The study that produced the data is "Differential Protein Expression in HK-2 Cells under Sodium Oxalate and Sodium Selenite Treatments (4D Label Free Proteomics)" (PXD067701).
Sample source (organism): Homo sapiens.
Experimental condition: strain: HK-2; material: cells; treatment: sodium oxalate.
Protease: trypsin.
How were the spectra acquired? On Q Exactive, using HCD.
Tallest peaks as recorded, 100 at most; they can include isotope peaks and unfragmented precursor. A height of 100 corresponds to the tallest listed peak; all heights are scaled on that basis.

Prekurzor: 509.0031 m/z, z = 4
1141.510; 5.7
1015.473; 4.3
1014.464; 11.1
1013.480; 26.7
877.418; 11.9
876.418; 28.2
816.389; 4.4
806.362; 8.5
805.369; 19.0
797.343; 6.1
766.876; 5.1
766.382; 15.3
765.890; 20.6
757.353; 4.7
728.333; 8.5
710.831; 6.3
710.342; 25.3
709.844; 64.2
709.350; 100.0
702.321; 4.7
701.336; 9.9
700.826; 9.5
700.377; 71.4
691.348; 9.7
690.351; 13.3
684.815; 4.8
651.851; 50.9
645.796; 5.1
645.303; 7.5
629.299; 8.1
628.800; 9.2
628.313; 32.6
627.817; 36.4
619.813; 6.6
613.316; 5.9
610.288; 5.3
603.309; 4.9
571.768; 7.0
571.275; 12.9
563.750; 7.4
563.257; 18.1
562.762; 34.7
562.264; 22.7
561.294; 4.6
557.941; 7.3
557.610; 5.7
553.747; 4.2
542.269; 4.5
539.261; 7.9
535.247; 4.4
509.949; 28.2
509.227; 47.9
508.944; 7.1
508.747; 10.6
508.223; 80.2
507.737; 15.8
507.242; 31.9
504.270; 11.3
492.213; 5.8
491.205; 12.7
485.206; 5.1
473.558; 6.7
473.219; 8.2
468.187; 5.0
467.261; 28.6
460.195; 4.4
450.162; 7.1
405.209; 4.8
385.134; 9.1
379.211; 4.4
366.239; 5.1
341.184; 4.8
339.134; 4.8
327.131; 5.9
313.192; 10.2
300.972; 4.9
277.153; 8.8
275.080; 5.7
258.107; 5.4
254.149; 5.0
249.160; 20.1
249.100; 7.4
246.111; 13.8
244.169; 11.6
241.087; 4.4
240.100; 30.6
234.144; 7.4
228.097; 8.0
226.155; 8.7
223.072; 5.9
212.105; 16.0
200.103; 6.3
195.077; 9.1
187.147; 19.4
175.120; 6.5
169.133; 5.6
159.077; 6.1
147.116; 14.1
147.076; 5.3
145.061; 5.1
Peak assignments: int SG 145.061; y1 147.116; int GT 159.077; b2-H2O 240.100; b2-NH3 241.087; int SGT 246.111; b2 258.107; b3-H2O 327.131; int LQH 379.211; b4-NH3 385.134; b5-H2O 485.206; y8++ 507.242; y4 561.294; y9-H2O++ 562.264; y9-NH3++ 562.762; y9++ 571.275; y10++ 627.817; y10++ isotope 628.313; y5 690.351; y5 isotope 691.348; y11-NH3++ 700.826; y11++ 709.350; b13-NH3++ 728.333; y12++ 765.890; y6 805.369; y7 876.418; y7 isotope 877.418; y8 1013.480; y9 1141.510
Peptide call: EQSGTIYLQHADEEREK
Probability correct: 99%
Chemical formula: C85H133N25O33
Calculated monoisotopic mass: 2031.9498 Da
Matched intensity: 38%
Cleavages seen: 11 of 16
Protein: Nuclear pore glycoprotein p62 (NUP62, P37198)
Residues: 416-432
Measured neutral mass: 2031.983 Da
Residues whose order the peaks leave open: E1-Q2, S3-T5, E14-E16